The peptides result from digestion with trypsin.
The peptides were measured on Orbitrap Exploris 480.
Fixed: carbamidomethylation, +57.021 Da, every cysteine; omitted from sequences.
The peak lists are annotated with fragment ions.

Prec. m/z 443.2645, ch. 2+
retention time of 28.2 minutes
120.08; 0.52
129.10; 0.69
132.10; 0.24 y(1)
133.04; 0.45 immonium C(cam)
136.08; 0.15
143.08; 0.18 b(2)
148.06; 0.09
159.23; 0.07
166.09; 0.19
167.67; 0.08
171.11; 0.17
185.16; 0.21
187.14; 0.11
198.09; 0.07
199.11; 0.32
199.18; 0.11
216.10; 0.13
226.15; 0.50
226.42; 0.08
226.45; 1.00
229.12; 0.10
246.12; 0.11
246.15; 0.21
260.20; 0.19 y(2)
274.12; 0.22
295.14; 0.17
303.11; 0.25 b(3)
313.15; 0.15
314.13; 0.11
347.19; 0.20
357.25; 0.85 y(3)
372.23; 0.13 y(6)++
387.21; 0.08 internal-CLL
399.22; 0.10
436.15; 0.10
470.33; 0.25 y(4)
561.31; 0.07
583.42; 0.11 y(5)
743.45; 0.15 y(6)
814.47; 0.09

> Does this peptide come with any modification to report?
None.

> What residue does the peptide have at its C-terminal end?
Leucine or isoleucine, symbol L/I.

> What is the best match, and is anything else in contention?
AACLLPKL
Estimated confidence: confident

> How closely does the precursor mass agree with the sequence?
m/z calculated: 443.2650. Resulting error: -1.0 ppm.

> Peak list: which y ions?
y1, y2, y3, y4, y5 and y6.